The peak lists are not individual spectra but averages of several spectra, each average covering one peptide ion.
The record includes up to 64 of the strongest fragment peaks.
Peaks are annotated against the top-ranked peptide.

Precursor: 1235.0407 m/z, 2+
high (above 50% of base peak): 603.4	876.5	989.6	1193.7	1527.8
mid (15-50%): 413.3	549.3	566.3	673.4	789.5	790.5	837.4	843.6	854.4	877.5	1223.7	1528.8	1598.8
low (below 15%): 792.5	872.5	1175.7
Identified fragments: 603.4 -> y6, 789.5 -> y7, 876.5 -> y8, 989.6 -> y9, 1193.7 -> y11, 1527.8 -> y14, 1598.8 -> y15, 1175.7 -> y11-H2O, 872.5 -> y16-H2O++, 413.3 -> b4-H2O, 854.4 -> b7-NH3, 566.3 -> a5, 790.5 -> y7 13C, 877.5 -> y8 13C, 1528.8 -> y14 13C
Putative peptide: NSNDYNYAGNYGFLSWNEVGGK
How sure: 0.90
Other contenders: nothing close
Chemical formula: C110H149N29O37 | Monoisotopic mass: 2468.0669 Da | Intensity explained: 85%

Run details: The sample was sourced from Zea mays. MS/MS fragmentation: HCD. Low-resolution MS/MS; allow 0.5 m/z on fragment masses.